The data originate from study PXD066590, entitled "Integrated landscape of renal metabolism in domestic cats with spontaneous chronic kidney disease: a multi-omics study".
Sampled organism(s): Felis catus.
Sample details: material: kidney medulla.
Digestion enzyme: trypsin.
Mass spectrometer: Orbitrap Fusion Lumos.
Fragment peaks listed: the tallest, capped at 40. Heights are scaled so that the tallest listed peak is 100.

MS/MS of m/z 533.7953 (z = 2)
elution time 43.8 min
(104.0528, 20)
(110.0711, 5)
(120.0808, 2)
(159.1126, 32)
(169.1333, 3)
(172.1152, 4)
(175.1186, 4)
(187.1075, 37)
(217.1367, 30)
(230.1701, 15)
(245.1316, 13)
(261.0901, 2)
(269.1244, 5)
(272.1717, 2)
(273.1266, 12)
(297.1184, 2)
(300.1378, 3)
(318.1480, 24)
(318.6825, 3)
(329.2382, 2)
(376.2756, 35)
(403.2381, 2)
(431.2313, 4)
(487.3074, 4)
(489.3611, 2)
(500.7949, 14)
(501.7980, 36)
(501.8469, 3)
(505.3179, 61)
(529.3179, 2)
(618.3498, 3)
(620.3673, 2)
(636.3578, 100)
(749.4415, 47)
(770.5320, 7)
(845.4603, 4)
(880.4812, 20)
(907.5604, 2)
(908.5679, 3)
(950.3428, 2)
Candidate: SVMLMEK[TMT6plex]
Est. probability: 99%
Molecular formula: C43[13C]4H84N9[15N]O13S2
Monoisotopic mass: 1065.5765 Da
Mass error: -0.5 ppm
Share of listed intensity explained: 79%
Backbone bonds with an ion: 5 of 6
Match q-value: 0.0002
Residues the ladder does not order: S1-V2
Fragment annotation: immonium M = 104.0528; a2 = 159.1126; b2 = 187.1075; ML-CO internal = 217.1367; tag ion = 230.1701; ML internal = 245.1316; ME internal = 261.0901; b3-H2O = 300.1378; b3 = 318.1480; y1 = 376.2756; a4 = 403.2381; b4 = 431.2313; y2-H2O = 487.3074; y2 = 505.3179; y3-H2O = 618.3498; y3 = 636.3578; y4 = 749.4415; y5 = 880.4812